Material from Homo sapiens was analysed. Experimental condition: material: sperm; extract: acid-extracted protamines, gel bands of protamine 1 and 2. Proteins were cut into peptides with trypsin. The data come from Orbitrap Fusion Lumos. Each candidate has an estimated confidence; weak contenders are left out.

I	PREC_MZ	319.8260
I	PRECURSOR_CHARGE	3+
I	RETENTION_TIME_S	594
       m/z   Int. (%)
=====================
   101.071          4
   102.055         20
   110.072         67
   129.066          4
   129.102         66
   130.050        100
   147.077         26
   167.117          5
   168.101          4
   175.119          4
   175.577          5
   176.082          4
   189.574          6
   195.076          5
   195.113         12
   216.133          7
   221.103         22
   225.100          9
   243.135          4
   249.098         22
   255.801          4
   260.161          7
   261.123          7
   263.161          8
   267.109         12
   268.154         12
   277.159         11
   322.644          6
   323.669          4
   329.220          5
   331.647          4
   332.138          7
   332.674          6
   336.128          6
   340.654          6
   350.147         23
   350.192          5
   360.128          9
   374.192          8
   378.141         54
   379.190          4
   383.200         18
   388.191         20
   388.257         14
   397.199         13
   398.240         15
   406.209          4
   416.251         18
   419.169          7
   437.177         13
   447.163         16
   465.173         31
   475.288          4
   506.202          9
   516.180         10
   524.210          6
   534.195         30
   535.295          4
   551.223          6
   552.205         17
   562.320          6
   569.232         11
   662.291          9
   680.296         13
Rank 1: EEHSSKLQ - 0.99
Modified residues: none
Chemical formula: C39H64N12O16
Monoisotopic mass: 956.4563 Da
Matched intensity: 53%
Protein match: Semenogelin-2 (SEMG2, Q02383)
Observed mass: 956.456 Da
Termini: one end was not made by the enzyme
Annotation:
147.077	y1
260.161	y2
388.257	y3
475.288	y4
562.320	y5
350.192	y6^2+
129.066	y1-H2O
130.050	y1-NH3
243.135	y2-NH3
378.141	b3-H2O
189.574	b3-H2O^2+
465.173	b4-H2O
552.205	b5-H2O
680.296	b6-H2O
340.654	b6-H2O^2+
397.199	b7-H2O^2+
102.055	a1
216.133	internal SK
225.100	internal HS
249.098	internal EH-H2O
267.109	internal EH
329.220	internal SKL
416.251	internal SSKL
101.071	imm. Q
110.072	imm. H